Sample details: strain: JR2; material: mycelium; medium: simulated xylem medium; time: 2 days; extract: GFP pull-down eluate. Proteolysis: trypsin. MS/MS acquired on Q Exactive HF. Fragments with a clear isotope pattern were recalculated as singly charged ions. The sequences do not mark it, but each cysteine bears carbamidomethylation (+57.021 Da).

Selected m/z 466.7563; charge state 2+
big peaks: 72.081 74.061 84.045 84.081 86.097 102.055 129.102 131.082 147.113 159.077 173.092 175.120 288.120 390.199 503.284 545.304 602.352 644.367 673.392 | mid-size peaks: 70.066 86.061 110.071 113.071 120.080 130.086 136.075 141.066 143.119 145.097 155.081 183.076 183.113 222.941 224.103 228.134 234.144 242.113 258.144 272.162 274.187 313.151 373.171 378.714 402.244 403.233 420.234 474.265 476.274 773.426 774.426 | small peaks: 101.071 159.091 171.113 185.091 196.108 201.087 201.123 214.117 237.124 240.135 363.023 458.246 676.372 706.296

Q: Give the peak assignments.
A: 147.113 (y1), 390.199 (y3), 503.284 (y4), 602.352 (y5), 673.392 (y6), 159.077 (b2), 129.102 (y1-H2O), 130.086 (y1-NH3), 258.144 (y2-H2O), 373.171 (y3-NH3), 378.714 (y7-H2O(2+)), 141.066 (b2-H2O), 242.113 (b3-H2O), 313.151 (b4-H2O), 131.082 (a2), 458.246 (precursor-NH3(2+)), 143.119 (int(AV-CO)), 145.097 (int(TA-CO)), 155.081 (int(TA-H2O)), 171.113 (int(AV)), 173.092 (int(TA)), 228.134 (int(LN)), 272.162 (int(TAV)), 72.081 (immonium V), 74.061 (immonium T), 84.045 (immonium E-H2O), 84.081 (immonium K-NH3), 86.097 (immonium L/I), 102.055 (immonium E)

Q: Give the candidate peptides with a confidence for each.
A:
- GTTAVLNEK (0.99)